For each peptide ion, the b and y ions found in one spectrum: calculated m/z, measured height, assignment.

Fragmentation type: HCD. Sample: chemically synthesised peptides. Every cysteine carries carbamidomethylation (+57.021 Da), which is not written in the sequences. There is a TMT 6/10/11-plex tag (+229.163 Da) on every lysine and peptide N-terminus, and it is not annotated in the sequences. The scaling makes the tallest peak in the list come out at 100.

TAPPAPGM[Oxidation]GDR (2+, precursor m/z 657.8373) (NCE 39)
175.119 45 y1
290.146 3 y2
331.218 60 b1
347.167 10 y3
402.255 100 b2
408.687 2 y8(2+)
457.213 7 y9(2+)
499.308 7 b3
551.224 1 y5
648.277 5 y6
667.398 40 b5
816.367 5 y8
821.472 2 b7
913.420 16 y9
984.457 4 y10
1140.556 2 b10

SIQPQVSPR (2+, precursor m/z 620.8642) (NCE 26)
175.119 23 y1
272.172 13 y2
317.202 34 b1
359.204 18 y3
430.286 35 b2
458.272 6 y4
558.345 100 b3
683.383 79 y6
783.456 18 b5
811.442 36 y7
882.525 45 b6
924.526 31 y8
969.557 51 b7

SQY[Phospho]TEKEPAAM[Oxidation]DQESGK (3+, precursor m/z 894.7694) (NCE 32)
317.202 9 b1
376.276 6 y1
433.297 10 y2
445.261 6 b2
520.329 31 y3
555.769 3 y8(2+)
638.323 19 b6(2+)
639.813 17 y10(2+)
649.372 16 y4
688.290 3 b3
702.844 100 b7(2+)
751.371 7 b8(2+)
777.430 41 y5
786.889 30 b9(2+)
789.338 2 b4
822.408 31 b10(2+)
882.964 9 y12(2+)
892.457 19 y6
895.925 10 b11(2+)
918.381 8 b5
947.485 4 y13(2+)
953.439 31 b12(2+)
1017.468 6 b13(2+)
1039.493 6 y7
1081.990 8 b14(2+)
1110.530 8 y8
1125.505 3 b15(2+)
1181.567 3 y9
1278.620 18 y10
1404.681 9 b7

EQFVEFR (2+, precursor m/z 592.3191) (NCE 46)
175.119 70 y1
322.187 69 y2
359.213 44 b1
451.230 7 y3
487.271 100 b2
550.298 6 y4
634.340 63 b3
697.367 5 y5
733.408 17 b4
825.425 8 y6
862.451 7 b5

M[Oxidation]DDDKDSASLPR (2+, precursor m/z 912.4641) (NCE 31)
175.119 13 y1
272.172 17 y2
377.206 5 b1
385.256 7 y3
472.288 4 y4
492.233 9 b2
551.825 46 y8(2+)
607.260 18 b3
609.338 32 y9(2+)
630.357 100 y6
666.852 45 y10(2+)
720.340 4 b9(2+)
722.286 19 b4
724.365 4 y11(2+)
745.384 6 y7
776.882 12 b10(2+)
1102.642 36 y8
1194.571 36 b6
1217.669 26 y9
1332.696 19 y10
1447.723 5 y11

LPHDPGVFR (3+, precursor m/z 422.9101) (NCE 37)
175.119 14 y1
288.169 9 y5(2+)
289.187 19 b3(2+)
322.187 5 y2
343.254 100 b1
346.700 17 b4(2+)
421.256 4 y3
423.737 2 b6(2+)
440.307 38 b2
478.277 25 y4
575.330 69 y5
577.366 4 b3
690.357 1 y6
692.393 3 b4

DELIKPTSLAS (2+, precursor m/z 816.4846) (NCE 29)
177.087 1 y2
345.197 26 b1
474.240 23 b2
529.337 83 b5(2+)
575.304 15 y6
577.863 4 b6(2+)
587.324 22 b3
628.387 23 b7(2+)
671.903 49 b8(2+)
700.408 20 b4
728.445 83 b9(2+)
763.963 100 b10(2+)
932.561 13 y7
1045.646 5 y8
1057.666 10 b5
1158.729 4 y9
1287.772 4 y10